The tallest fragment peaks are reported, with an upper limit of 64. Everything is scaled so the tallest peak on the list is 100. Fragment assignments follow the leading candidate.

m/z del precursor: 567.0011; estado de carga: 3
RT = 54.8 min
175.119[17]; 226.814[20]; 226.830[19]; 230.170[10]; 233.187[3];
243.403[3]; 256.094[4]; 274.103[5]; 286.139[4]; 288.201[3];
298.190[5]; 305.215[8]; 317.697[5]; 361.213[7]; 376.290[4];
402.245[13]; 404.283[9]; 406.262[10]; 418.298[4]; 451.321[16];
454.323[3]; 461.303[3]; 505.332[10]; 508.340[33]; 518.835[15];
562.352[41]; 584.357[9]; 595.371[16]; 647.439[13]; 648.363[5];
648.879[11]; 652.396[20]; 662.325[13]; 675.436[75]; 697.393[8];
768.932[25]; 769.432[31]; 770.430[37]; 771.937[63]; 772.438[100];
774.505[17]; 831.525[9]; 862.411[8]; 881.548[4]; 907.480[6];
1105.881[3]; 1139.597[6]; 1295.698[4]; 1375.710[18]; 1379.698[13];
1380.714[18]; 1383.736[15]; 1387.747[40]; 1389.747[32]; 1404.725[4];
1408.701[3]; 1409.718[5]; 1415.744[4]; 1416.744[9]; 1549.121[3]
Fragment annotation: 256.094 [int. GES-H2O], 274.103 [int. GES], 286.139 [int. VGE], 298.190 [y3 2+], 305.215 [intact tag], 317.697 [y4-H2O 2+], 361.213 [y5-H2O 2+], 406.262 [b1], 451.321 [y1], 505.332 [b2], 508.340 [y2], 562.352 [b3], 595.371 [y3], 647.439 [a4], 652.396 [y4], 675.436 [b4], 774.505 [b5], 831.525 [b6], 907.480 [y7-H2O]
Hits:
1. (+304.21)-TVGLVGESGSGK(+304.21) [99%]
Formula: C61[13C]14H129N15[15N]4O24; Monoisotopic mass: 1697.9809 Da; Precursor error: +0.3 ppm; Intensity explained: 33%; Bond coverage: 10 of 11; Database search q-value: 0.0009; Source protein: ABC-type dipeptide transport system, ATPase component (dppD, Q6MNM5); Location: 38-49; Species: Bdellovibrio bacteriovorus; Measured neutral mass: 1697.981 Da; Residues whose order the peaks leave open: E7-S8

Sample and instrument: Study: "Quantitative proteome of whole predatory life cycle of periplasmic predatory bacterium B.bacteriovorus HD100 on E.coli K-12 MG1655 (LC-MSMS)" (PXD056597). The sample was taken from Bdellovibrio bacteriovorus HD100. Conditions of this sample: strain: HD100 and K-12 MG1655; material: cell pellet; genotype: wild type; medium: Ca/HEPES buffer. Digestion protease: trypsin. The instrument was Orbitrap Fusion Lumos.